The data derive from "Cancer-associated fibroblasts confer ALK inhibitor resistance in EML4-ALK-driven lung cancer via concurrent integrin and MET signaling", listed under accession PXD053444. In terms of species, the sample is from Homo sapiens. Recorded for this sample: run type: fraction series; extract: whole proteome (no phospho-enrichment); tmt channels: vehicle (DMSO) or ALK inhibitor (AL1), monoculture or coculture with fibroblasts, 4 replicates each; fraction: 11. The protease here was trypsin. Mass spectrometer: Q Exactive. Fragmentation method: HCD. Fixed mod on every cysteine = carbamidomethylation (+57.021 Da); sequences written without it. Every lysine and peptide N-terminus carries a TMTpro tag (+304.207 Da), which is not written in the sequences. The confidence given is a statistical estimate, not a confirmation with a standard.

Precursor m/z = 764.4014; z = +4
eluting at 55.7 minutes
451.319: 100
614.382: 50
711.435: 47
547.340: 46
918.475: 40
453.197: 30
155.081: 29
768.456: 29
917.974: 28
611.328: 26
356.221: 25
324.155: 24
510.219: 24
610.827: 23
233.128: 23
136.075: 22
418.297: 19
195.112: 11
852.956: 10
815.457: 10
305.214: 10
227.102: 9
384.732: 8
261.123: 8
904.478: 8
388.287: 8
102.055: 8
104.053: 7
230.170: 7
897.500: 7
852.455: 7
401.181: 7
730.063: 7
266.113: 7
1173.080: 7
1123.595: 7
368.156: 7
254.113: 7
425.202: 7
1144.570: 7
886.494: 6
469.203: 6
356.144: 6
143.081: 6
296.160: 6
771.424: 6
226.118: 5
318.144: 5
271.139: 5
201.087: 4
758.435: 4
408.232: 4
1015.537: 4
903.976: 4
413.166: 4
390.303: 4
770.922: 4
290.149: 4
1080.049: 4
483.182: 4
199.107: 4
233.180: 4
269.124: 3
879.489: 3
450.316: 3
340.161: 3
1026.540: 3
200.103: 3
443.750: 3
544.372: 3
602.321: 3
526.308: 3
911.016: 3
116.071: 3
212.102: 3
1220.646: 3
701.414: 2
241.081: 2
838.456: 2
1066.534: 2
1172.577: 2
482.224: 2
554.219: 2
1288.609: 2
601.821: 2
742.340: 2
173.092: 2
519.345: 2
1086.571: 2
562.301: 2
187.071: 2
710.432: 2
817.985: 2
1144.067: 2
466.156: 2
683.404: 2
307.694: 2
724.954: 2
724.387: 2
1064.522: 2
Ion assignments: 451.319 = y1, 614.382 = y2, 307.694 = y2++, 711.435 = y3, 356.221 = y3++, 768.456 = y4, 384.732 = y4++, 897.500 = y5, 1026.540 = y6, 1123.595 = y7, 562.301 = y7++, 1220.646 = y8, 610.827 = y8++, 418.297 = b1, 547.340 = b2, 701.414 = b4, 758.435 = b5, 815.457 = b6, 886.494 = b7, 1015.537 = b8, 1086.571 = b9, 770.922 = b13++, 852.455 = b14++, 917.974 = b15++, 1144.067 = b19++, 1172.577 = b20++, 879.489 = y5-H2O, 601.821 = y8-H2O++, 683.404 = b4-H2O, 390.303 = a1, 519.345 = a2, 155.081 = internal-PG, 173.092 = internal-AE-CO, 187.071 = internal-EG, 195.112 = internal-PP, 199.107 = internal-EP-CO, 200.103 = internal-AQ, 201.087 = internal-AE, 212.102 = internal-PGG, 227.102 = internal-EP, 233.128 = internal-PY-CO, 261.123 = internal-PY, 269.124 = internal-PGGG, 271.139 = internal-AQA, 318.144 = internal-GPY, 324.155 = internal-PPE, 340.161 = internal-PGGGA, 356.144 = internal-PEE, 413.166 = internal-PEEG, 453.197 = internal-PPEE, 469.203 = internal-PGGGAE, 510.219 = internal-PPEEG, 102.055 = immonium E, 104.053 = immonium M, 136.075 = immonium Y, 305.214 = cleaved tag, 602.321 = y8-H2O++ iso1, 611.328 = y8++ iso1, 771.424 = b13++ iso1, 852.956 = b14++ iso1, 918.475 = b15++ iso1
Peptide call: LEPGGGAEAQAVRYMPPEEGPYK (secure, 99%)
Precursor mass error: -0.4 ppm
Cleavages seen: 18 of 22
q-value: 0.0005
Protein: Filamin-C (FLNC, Q14315)
Location: 1015-1037